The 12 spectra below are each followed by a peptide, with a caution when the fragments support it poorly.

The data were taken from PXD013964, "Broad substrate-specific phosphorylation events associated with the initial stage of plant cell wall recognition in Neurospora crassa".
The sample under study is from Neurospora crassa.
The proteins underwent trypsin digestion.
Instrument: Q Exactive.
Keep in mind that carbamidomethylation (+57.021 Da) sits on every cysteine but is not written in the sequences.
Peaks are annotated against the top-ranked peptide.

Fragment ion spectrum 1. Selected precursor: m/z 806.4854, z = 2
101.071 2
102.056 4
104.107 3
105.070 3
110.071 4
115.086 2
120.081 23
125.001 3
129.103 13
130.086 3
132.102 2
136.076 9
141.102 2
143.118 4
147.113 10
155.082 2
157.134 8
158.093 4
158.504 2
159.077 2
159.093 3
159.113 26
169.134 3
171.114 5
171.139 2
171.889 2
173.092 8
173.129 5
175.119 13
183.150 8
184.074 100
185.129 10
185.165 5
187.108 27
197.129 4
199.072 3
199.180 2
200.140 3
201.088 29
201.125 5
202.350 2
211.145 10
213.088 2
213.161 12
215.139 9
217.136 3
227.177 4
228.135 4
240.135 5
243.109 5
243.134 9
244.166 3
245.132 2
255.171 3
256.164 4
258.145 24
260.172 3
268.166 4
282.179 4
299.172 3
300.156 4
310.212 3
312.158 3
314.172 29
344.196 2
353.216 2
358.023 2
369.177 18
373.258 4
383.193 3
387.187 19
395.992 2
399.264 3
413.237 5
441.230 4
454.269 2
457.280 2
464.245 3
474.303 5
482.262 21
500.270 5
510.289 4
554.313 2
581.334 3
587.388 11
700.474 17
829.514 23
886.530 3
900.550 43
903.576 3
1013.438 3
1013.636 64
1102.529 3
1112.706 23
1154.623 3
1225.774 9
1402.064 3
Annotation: no assignments
Interpretation: no confident match

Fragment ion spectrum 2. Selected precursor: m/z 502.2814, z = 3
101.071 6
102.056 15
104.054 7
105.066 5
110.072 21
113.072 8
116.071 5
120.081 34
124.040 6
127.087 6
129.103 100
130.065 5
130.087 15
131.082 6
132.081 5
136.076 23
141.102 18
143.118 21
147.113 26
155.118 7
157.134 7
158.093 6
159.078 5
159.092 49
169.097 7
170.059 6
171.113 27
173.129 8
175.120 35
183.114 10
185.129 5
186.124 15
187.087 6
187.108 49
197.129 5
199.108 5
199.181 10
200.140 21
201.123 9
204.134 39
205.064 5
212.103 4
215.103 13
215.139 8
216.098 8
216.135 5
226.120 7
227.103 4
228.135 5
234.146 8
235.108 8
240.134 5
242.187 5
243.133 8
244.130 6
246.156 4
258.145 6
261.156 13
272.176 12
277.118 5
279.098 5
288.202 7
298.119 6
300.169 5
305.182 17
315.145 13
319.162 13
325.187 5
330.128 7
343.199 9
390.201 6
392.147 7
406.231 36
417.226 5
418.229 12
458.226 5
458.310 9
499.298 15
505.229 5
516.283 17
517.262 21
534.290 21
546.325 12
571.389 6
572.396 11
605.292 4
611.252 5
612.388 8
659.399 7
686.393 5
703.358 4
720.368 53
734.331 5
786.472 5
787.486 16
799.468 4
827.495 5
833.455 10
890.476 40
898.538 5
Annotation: 175.120 = y1 +R | 499.298 = y4 +PVQ | 612.388 = y5 +L | 827.495 = y7 +SK | 898.538 = y8 +A | 159.078 = b2 +AS | 216.098 = b3 +G | 458.226 = b5 +LE | 605.292 = b6 +F | 158.093 = y1-NH3 | 131.082 = a2 | 101.071 = Q immonium | 102.056 = E immonium | 120.081 = F immonium
Interpretation: ASGLEFASKLPVQR selected as M+2
Posterior probability: 0.60
Other contenders: something else, 0.40

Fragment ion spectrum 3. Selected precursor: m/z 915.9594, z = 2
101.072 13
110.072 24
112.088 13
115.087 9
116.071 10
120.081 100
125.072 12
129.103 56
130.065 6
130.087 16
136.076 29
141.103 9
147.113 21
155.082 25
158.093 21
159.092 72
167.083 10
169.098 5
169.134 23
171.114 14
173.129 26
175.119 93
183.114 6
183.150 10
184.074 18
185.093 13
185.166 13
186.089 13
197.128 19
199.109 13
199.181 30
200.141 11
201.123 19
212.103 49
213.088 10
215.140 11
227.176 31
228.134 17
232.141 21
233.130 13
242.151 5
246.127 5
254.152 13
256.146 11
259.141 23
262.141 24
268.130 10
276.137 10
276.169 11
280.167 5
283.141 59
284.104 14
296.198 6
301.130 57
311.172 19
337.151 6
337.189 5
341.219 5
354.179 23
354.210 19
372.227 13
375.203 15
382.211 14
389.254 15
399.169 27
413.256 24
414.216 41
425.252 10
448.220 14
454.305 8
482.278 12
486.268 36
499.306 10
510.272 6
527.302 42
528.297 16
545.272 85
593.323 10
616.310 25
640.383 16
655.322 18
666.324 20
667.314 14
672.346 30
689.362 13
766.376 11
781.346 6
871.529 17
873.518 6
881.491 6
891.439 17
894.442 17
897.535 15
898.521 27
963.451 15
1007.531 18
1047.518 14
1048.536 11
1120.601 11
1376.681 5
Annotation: 147.113 = y1 +K | 262.141 = y2 +D | 448.220 = y3 +W | 545.272 = y4 +P | 616.310 = y5 +A | 891.439 = y7 +FQ | 1047.518 = y9 +GV | 1376.681 = y12 +SEL | 197.128 = b2 +VP | 311.172 = b3 +N | 382.211 = b4 +A | 129.103 = y1-H2O | 130.087 = y1-NH3 | 169.134 = a2 | 283.141 = internal-PNA | 354.179 = internal-PNAA | 375.203 = internal-VFQ | 399.169 = internal-PWD | 101.072 = Q immonium | 120.081 = F immonium | 159.092 = W immonium
Interpretation: VPNAASELGVFQAPWDK selected as M+2
Posterior probability: 0.98

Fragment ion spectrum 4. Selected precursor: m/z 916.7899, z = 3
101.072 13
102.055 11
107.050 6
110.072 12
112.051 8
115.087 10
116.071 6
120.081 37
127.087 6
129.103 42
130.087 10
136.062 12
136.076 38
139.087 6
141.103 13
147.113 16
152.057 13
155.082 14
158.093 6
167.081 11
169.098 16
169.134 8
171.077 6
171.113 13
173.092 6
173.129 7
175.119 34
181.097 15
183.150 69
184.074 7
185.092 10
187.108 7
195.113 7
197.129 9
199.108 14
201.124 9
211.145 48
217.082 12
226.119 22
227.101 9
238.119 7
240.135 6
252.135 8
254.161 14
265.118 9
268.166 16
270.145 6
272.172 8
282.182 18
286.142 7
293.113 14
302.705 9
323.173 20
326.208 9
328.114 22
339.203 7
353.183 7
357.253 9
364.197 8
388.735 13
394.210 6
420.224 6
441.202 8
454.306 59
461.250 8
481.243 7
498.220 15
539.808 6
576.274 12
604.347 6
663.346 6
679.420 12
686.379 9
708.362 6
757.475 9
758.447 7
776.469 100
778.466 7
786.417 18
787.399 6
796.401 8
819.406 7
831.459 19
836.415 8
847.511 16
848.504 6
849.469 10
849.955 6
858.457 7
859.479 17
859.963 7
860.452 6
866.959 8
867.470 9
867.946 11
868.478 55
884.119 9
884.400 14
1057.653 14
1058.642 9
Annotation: 147.113 = y1 +K | 357.253 = y3 +PL | 454.306 = y4 +P | 679.420 = y6 +PQ | 776.469 = y7 +P | 388.735 = y7++ | 847.511 = y8 +A | 1057.653 = y10 +PL | 328.114 = b3 +DDP | 441.202 = b4 +L | 498.220 = b5 +G | 708.362 = b7 +PL | 836.415 = b9 +GA | 129.103 = y1-H2O | 130.087 = y1-NH3 | 252.135 = internal-PTA-H2O | 268.166 = internal-PLG | 270.145 = internal-PTA | 282.182 = internal-PLA | 286.142 = internal-STP | 323.173 = internal-PPQ | 339.203 = internal-PLGA | 394.210 = internal-APPQ | 420.224 = internal-PPQP | 604.347 = internal-PLAPPQ | 101.072 = Q immonium
Interpretation: DDPLGPLGASTPTATDT(+79.97)PLAPPQPPLK selected as M+1
Posterior probability: 0.45
Other contenders: DDPLGPLGAST(+79.97)PTATDTPLAPPQPPLK selected as M+1, 0.20; DDPLGPLGASTPTAT(+79.97)DTPLAPPQPPLK selected as M+1, 0.10; DDPLGPLGAS(+79.97)TPTATDTPLAPPQPPLK selected as M+1, 0.10; something else, 0.15
The doubt is over which residue is modified.

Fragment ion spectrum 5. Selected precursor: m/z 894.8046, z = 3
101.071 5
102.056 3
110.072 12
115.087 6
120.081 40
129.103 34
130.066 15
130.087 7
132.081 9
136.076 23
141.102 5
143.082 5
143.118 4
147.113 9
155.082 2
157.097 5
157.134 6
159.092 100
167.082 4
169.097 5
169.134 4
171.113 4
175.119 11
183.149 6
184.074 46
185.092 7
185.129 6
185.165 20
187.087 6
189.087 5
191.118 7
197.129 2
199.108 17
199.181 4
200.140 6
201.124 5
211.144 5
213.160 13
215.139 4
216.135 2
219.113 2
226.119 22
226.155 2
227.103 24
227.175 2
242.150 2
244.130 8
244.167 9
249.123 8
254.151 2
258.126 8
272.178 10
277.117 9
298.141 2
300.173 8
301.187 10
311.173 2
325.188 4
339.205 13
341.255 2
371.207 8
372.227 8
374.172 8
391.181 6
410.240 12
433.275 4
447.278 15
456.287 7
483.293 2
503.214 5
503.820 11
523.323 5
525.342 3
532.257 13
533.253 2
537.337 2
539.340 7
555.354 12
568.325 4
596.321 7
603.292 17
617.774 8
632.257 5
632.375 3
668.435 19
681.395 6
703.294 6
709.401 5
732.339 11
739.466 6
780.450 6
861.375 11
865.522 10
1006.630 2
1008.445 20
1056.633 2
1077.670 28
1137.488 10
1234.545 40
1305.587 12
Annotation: 147.113 = y1 +K | 244.167 = y2 +P | 301.187 = y3 +G | 372.227 = y4 +A | 532.257 = y5 +C | 603.292 = y6 +A | 732.339 = y7 +E | 861.375 = y8 +E | 1008.445 = y9 +F | 1137.488 = y10 +E | 1234.545 = y11 +P | 617.774 = y11++ | 1305.587 = y12 +A | 213.160 = b2 +IV | 456.287 = b4 +DK | 555.354 = b5 +V | 668.435 = b6 +L | 447.278 = b8++ +PQ | 1006.630 = b9 +L | 503.820 = b9++ | 1077.670 = b10 +A | 539.340 = b10++ | 632.375 = b11++ +W | 129.103 = y1-H2O | 130.087 = y1-NH3 | 226.155 = y2-H2O | 537.337 = b5-H2O | 185.165 = a2 | 141.102 = internal-AP-CO | 155.082 = internal-GP | 157.134 = internal-LA-CO | 169.097 = internal-AP | 183.149 = internal-LP-CO | 185.129 = internal-LA | 199.108 = internal-PE-CO | 211.144 = internal-LP | 216.135 = internal-DK-CO | 226.119 = internal-PQ | 227.103 = internal-PE | 242.150 = internal-QL | 244.130 = internal-DK | 249.123 = internal-EF-CO | 258.126 = internal-AW | 272.178 = internal-WL-CO | 277.117 = internal-EF | 298.141 = internal-APE | 300.173 = internal-WL | 339.205 = internal-LPQ | 341.255 = internal-KVL | 371.207 = internal-LAW | 374.172 = internal-PEF | 410.240 = internal-PQLA | 503.214 = internal-PEFE | 596.321 = internal-PQLAW | 632.257 = internal-PEFEE | 703.294 = internal-PEFEEA | 709.401 = internal-PQLAWL | 101.071 = Q immonium | 102.056 = E immonium | 120.081 = F immonium | 159.092 = W immonium
Interpretation: IVDKVLPQLAWLAPEFEEACAGPK selected as M+1
Posterior probability: 0.99

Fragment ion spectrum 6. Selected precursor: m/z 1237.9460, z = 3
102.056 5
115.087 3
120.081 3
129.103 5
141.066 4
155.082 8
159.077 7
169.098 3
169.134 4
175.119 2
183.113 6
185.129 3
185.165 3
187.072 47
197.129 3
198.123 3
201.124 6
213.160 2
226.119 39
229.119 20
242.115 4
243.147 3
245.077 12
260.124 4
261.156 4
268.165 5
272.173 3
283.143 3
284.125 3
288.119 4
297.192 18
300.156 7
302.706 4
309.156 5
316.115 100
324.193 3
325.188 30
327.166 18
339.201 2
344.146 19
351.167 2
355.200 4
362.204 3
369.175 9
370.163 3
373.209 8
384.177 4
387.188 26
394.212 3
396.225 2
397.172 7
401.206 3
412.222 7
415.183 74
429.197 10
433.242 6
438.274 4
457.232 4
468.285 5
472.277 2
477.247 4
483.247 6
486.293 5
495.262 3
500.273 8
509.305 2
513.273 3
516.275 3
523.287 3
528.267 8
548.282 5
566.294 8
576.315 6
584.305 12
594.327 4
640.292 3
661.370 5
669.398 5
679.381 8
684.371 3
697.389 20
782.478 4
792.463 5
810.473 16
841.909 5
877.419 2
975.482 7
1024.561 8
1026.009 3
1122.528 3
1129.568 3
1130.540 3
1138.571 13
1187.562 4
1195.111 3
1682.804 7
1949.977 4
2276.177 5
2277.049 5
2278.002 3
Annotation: 261.156 = y2 +NK | 362.204 = y3 +T | 433.242 = y4 +A | 1122.528 = y10 | 2277.049 = y21 | 1187.562 = y22++ +P | 187.072 = b2 +AD | 316.115 = b3 +E | 415.183 = b4 +V | 528.267 = b5 +I | 129.103 = y1-H2O | 243.147 = y2-H2O | 516.275 = y5-H3PO4 | 684.371 = y7-H3PO4 | 1024.561 = y10-H3PO4 | 1682.804 = y16-H3PO4 | 841.909 = y16-H3PO4++ | 877.419 = y17-H3PO4++ | 1949.977 = y19-H3PO4 | 975.482 = y19-H3PO4++ | 1026.009 = y20-H3PO4++ | 1138.571 = y22-H3PO4++ | 1195.111 = y23-H3PO4++ | 397.172 = b4-H2O | 159.077 = a2 | 288.119 = a3 | 387.188 = a4 | 500.273 = a5 | 226.119 = internal-PGA | 242.115 = internal-STA-H2O | 260.124 = internal-STA | 268.165 = internal-IPG | 309.156 = internal-PQT-H2O | 325.188 = internal-PGAV | 327.166 = internal-PQT | 339.201 = internal-LPQ | 344.146 = internal-DEV | 373.209 = internal-STAL | 412.222 = internal-PGAVS | 457.232 = internal-DEVI | 523.287 = internal-PQTPV | 594.327 = internal-PQTPVA | 102.056 = E immonium
Interpretation: ADEVIPGAVSTALLPQTPVAPESESEPSRPAT(+79.97)ATNK selected as M+1
Posterior probability: 0.65
Other contenders: ADEVIPGAVSTALLPQTPVAPESESEPS(+79.97)RPATATNK selected as M+1, 0.20
The doubt is over which residue is modified.

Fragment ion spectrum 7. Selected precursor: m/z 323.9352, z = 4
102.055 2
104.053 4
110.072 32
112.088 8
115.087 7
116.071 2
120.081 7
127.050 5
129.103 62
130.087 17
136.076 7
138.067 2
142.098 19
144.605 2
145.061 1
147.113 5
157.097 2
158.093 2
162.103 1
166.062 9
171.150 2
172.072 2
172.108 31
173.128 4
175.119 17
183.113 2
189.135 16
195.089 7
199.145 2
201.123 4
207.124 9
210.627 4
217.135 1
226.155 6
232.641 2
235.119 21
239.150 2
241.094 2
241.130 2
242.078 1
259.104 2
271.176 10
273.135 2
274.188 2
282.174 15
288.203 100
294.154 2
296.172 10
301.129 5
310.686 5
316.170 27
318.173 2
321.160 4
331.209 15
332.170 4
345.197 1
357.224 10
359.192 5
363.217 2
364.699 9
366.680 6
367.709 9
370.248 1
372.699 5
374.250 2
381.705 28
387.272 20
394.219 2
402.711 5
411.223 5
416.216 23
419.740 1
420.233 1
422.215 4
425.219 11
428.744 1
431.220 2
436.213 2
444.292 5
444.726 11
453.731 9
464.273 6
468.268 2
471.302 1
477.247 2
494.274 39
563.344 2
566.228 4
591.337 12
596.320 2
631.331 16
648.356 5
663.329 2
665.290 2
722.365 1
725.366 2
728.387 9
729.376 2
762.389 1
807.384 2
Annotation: 189.135 = y1 +R(+14.02) | 288.203 = y2 +V | 144.605 = y2++ | 387.272 = y3 +V | 444.292 = y4 +G | 420.233 = y8++ | 201.123 = b2 +VT | 357.224 = b3 +R | 591.337 = b5 +PH | 296.172 = b5++ | 648.356 = b6 +G | 381.705 = b7++ +N | 425.219 = b8++ +S | 453.731 = b9++ +G | 172.108 = y1-NH3 | 271.176 = y2-NH3 | 370.248 = y3-NH3 | 411.223 = y8-H2O++ | 183.113 = b2-H2O | 631.331 = b6-NH3 | 316.170 = b6-NH3++ | 372.699 = b7-H2O++ | 416.216 = b8-H2O++ | 444.726 = b9-H2O++ | 173.128 = a2 | 563.344 = a5 | 127.050 = internal-SG-H2O | 129.103 = internal-GV-CO | 145.061 = internal-SG | 157.097 = internal-GV | 171.150 = internal-VV-CO | 172.072 = internal-GN | 195.089 = internal-HG | 199.145 = internal-VV | 207.124 = internal-PH-CO | 235.119 = internal-PH | 241.094 = internal-GNS-H2O | 259.104 = internal-GNS | 110.072 = H immonium | 112.088 = R-NH3 immonium
Interpretation: VTRPHGNSGVVR(+14.02)
Posterior probability: 0.90

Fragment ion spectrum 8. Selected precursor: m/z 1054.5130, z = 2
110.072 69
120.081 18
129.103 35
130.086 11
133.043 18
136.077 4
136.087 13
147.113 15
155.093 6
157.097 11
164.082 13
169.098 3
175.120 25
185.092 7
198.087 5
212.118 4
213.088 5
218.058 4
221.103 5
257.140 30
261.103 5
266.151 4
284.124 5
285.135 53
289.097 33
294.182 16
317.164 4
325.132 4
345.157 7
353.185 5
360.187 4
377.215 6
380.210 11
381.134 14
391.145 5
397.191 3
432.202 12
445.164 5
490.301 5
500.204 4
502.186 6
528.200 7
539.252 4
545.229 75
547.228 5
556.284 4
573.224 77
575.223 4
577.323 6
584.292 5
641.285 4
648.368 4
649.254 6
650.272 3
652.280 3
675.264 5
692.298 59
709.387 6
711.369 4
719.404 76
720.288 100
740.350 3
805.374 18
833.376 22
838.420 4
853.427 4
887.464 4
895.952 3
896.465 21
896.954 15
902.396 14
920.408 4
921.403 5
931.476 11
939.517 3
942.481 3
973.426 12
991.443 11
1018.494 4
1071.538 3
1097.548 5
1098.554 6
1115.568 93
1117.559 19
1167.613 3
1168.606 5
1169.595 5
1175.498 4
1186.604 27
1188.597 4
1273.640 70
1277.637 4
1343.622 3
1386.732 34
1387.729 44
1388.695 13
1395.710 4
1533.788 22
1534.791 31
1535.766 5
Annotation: 175.120 = y1 +R | 377.215 = y3 +TT | 490.301 = y4 +I | 577.323 = y5 +S | 648.368 = y6 +A | 719.404 = y7 +A | 931.476 = y9 +PD | 1115.568 = y11 +PS | 1186.604 = y12 +A | 1273.640 = y13 +S | 1386.732 = y14 +I | 1533.788 = y15 +F | 289.097 = b3 +AGC | 573.224 = b5 +FH | 720.288 = b6 +F | 833.376 = b7 +I | 920.408 = b8 +S | 991.443 = b9 +A | 360.187 = y3-NH3 | 1097.548 = y11-H2O | 1098.554 = y11-NH3 | 1168.606 = y12-H2O | 902.396 = b8-H2O | 973.426 = b9-H2O | 261.103 = a3 | 545.229 = a5 | 692.298 = a6 | 157.097 = internal-PS-CO | 169.098 = internal-AP | 185.092 = internal-PS | 213.088 = internal-PD | 218.058 = internal-GC | 257.140 = internal-FH-CO | 284.124 = internal-PDA | 285.135 = internal-FH | 432.202 = internal-FHF | 445.164 = internal-CFH | 502.186 = internal-GCFH | 110.072 = H immonium | 120.081 = F immonium | 133.043 = C(cam) immonium | 921.403 = b8 M+1 | 1387.729 = y14 M+1 | 1534.791 = y15 M+1
Interpretation: AGCFHFISAPSPDAASITTR selected as M+2
Posterior probability: 0.99

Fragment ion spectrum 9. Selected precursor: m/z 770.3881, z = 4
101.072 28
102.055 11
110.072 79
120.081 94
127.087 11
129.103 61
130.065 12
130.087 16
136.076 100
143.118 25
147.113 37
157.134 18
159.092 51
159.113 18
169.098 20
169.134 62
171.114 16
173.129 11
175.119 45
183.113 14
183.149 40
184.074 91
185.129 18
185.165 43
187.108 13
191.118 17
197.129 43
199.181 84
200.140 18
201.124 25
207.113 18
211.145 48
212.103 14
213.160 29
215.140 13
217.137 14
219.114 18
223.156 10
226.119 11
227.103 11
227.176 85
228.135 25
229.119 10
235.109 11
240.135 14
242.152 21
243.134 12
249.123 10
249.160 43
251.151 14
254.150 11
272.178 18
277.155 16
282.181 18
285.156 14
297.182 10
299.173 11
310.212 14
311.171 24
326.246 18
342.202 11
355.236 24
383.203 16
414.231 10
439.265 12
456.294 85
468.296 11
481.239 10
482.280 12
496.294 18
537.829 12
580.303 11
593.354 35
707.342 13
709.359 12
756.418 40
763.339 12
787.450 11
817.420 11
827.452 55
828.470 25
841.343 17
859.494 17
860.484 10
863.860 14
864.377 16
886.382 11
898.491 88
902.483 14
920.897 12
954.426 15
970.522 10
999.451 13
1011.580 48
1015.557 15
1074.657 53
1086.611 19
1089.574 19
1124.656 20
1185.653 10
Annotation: 175.119 = y1 +R | 456.294 = y4 +PAI | 593.354 = y5 +H | 297.182 = y5++ | 756.418 = y6 +Y | 827.452 = y7 +A | 414.231 = y7++ | 898.491 = y8 +A | 1011.580 = y9 +L | 1124.656 = y10 +L | 211.145 = b2 +IP | 310.212 = b3 +V | 496.294 = b4 +W | 999.451 = b8 | 439.265 = y4-NH3 | 183.149 = a2 | 468.296 = a4 | 282.181 = internal-PAI | 110.072 = H immonium | 120.081 = F immonium | 136.076 = Y immonium | 159.092 = W immonium
Interpretation: IPVWLDCDPGHDDTFAILLAAYHPAIR selected as M+2
Posterior probability: 0.90

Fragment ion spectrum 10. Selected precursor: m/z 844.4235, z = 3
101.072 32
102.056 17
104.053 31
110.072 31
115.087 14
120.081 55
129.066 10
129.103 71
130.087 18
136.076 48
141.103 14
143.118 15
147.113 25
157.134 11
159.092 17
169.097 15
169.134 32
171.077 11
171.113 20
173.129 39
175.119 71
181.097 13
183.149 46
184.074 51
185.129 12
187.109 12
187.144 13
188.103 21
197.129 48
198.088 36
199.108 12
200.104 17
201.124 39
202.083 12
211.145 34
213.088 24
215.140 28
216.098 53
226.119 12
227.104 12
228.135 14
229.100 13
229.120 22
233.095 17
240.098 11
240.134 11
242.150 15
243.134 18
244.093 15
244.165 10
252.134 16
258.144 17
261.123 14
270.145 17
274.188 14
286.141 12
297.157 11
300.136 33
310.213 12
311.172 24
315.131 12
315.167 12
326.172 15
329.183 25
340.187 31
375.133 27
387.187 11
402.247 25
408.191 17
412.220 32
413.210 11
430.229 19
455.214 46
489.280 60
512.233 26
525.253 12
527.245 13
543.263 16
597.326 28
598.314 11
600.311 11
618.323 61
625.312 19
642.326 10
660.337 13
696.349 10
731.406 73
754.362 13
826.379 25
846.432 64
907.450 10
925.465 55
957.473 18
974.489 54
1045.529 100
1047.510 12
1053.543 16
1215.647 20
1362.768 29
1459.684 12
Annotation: 175.119 = y1 +R | 274.188 = y2 +V | 402.247 = y4 +GA | 489.280 = y5 +S | 618.323 = y6 +E | 731.406 = y7 +I | 846.432 = y8 +D | 974.489 = y9 +Q | 1045.529 = y10 +A | 1215.647 = y12 +GI | 216.098 = b2 +NT | 329.183 = b3 +I | 430.229 = b4 +T | 660.337 = b6 +MV | 957.473 = b9 +AEP | 600.311 = y6-H2O | 198.088 = b2-H2O | 311.172 = b3-H2O | 412.220 = b4-H2O | 543.263 = b5-H2O | 642.326 = b6-H2O | 188.103 = a2 | 228.135 = internal-GAV | 242.150 = internal-GIA | 286.141 = internal-DGI | 315.131 = internal-AQD | 315.167 = internal-SGAV | 340.187 = internal-EPL | 387.187 = internal-IESG | 455.214 = internal-PLED | 512.233 = internal-PLEDG | 101.072 = Q immonium | 102.056 = E immonium | 104.053 = M immonium
Interpretation: NTITMVAEPLEDGIAQDIESGAVR selected as M+2
Posterior probability: 0.99

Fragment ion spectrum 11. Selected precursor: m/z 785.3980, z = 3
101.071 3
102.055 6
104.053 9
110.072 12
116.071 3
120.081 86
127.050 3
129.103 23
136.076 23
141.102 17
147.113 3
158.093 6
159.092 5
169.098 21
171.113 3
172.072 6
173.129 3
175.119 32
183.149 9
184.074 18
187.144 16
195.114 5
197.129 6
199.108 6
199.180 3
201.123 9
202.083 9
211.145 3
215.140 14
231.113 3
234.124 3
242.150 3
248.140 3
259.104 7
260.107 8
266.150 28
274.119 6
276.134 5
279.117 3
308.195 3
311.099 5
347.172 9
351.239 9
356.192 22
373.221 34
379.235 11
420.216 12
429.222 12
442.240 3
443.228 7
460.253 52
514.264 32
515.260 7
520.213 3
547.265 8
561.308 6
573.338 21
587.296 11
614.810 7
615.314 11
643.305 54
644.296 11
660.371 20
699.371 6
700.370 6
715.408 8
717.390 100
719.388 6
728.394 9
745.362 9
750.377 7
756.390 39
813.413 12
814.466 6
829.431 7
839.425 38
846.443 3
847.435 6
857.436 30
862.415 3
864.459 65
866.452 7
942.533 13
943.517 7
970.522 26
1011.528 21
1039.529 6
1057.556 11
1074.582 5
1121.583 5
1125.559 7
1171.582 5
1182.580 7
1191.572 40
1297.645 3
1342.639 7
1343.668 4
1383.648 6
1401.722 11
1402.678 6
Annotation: 175.119 = y1 +R | 373.221 = y3 +PT | 460.253 = y4 +S | 573.338 = y5 +L | 660.371 = y6 +S | 717.390 = y7 +G | 864.459 = y8 +F | 1011.528 = y9 +F | 1125.559 = y10 +N | 1182.580 = y11 +G | 1383.648 = y13 +SN | 514.264 = b4 | 643.305 = b5 +E | 756.390 = b6 +I | 857.436 = b7 +T | 429.222 = b7++ | 970.522 = b8 +L | 1057.556 = b9 +S | 1171.582 = b10 +N | 614.810 = b11++ +G | 745.362 = b13++ +NF | 1039.529 = b19++ | 158.093 = y1-NH3 | 356.192 = y3-NH3 | 442.240 = y4-H2O | 443.228 = y4-NH3 | 699.371 = y7-H2O | 700.370 = y7-NH3 | 846.443 = y8-H2O | 847.435 = y8-NH3 | 839.425 = b7-H2O | 420.216 = b7-H2O++ | 615.314 = a5 | 728.394 = a6 | 942.533 = a8 | 171.113 = internal-PT-CO | 172.072 = internal-NG | 173.129 = internal-LS-CO | 184.074 = internal-SN-H2O | 187.144 = internal-IT-CO | 197.129 = internal-IT-H2O | 199.108 = internal-PT | 201.123 = internal-LS | 202.083 = internal-SN | 215.140 = internal-IT | 259.104 = internal-SNG | 102.055 = E immonium | 120.081 = F immonium
Interpretation: RELDEITLSNGNFFGSLSPTR selected as M+1
Posterior probability: 0.98

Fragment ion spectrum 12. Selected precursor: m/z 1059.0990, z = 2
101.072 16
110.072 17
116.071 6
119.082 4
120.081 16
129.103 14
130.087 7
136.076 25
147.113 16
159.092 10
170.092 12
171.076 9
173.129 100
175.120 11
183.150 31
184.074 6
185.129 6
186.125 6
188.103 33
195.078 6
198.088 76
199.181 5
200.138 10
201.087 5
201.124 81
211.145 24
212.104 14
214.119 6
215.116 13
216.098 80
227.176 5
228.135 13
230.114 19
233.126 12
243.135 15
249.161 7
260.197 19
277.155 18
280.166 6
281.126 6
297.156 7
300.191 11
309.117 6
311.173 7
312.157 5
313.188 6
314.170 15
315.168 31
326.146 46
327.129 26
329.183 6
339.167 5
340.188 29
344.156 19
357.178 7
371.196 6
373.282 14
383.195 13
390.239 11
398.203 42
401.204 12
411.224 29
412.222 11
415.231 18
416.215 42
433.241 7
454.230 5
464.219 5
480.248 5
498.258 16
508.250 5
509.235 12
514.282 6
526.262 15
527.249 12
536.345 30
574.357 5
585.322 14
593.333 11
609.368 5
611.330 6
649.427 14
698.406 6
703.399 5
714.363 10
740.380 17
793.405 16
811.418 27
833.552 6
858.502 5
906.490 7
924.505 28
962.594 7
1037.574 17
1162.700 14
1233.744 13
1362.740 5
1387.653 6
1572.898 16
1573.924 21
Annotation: 147.113 = y1 +K | 260.197 = y2 +L | 373.282 = y3 +L | 536.345 = y4 +Y | 649.427 = y5 +I | 833.552 = y7 +AL | 962.594 = y8 +E | 1162.700 = y10 +SI | 1233.744 = y11 +A | 201.124 = b2 +SL | 315.168 = b3 +N | 416.215 = b4 +T | 129.103 = y1-H2O | 130.087 = y1-NH3 | 297.156 = b3-H2O | 398.203 = b4-H2O | 526.262 = b5-H2O | 527.249 = b5-NH3 | 173.129 = a2 | 311.173 = internal-LNT-H2O | 314.170 = internal-LEA | 326.146 = internal-NTQ-H2O | 329.183 = internal-LNT | 340.188 = internal-PLE | 344.156 = internal-NTQ | 390.239 = internal-LIY | 401.204 = internal-LEAS | 411.224 = internal-PLEA | 498.258 = internal-PLEAS | 101.072 = Q immonium | 136.076 = Y immonium
Interpretation: SLNTQPLEASIEALIYLLK selected as M+1
Posterior probability: 0.99